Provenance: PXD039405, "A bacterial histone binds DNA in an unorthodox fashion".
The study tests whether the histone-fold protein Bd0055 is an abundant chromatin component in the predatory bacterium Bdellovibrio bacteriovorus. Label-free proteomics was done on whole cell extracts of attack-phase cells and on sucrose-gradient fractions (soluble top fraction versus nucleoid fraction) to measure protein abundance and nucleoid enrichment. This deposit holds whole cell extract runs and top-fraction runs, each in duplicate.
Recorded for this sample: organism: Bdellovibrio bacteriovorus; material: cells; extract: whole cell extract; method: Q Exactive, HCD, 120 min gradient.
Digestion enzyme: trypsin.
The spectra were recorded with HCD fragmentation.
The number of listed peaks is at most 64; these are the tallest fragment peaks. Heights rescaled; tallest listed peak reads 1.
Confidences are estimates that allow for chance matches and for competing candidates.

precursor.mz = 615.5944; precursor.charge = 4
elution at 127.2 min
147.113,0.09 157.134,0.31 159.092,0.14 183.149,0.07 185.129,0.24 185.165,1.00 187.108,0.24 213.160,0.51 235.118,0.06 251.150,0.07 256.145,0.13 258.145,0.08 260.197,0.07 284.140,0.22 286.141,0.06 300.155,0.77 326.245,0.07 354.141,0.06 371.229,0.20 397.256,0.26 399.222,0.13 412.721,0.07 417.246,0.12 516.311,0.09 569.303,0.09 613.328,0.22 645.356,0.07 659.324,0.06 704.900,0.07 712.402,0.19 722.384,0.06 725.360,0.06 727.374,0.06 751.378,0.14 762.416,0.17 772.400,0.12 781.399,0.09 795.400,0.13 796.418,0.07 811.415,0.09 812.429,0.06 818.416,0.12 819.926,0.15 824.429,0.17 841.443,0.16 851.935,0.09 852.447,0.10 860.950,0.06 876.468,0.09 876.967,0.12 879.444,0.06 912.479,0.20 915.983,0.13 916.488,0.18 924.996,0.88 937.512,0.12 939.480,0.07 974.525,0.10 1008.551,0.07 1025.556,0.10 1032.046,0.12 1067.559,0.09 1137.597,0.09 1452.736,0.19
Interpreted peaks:
147.113	y1
260.197	y2
397.256	y3
613.328	y5
712.402	y6
841.443	y7
912.479	y8
1025.556	y9
704.900	y12++
762.416	y13++
819.926	y14++
876.468	y15++
924.996	y16++
1067.559	y19++
213.160	b2
326.245	b3
1032.046	b19++
811.415	y14-NH3++
915.983	y16-H2O++
916.488	y16-NH3++
185.165	a2
157.134	LA-CO internal
185.129	LA internal
251.150	HL internal
286.141	ADV internal
300.155	LAD internal
354.141	TDH internal
399.222	VLAD internal
725.360	PLDDRQ internal
876.967	y15++ isotope
Potential peptides:
1) LVLADVPLDDRQVLAEVTDHLK - 99%
Molecular formula: C109H183N29O35 | Share of listed intensity explained: 65% | Bond coverage: 15 of 21 | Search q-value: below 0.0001 | Protein match: Alanine--tRNA ligase (alaS, P61698) | Protein positions: 807-828 | Species: Bdellovibrio bacteriovorus | Measured neutral mass: 2458.348 Da | Order not shown by the fragments: L1-V2, A4-V6, R11-V13, T18-D19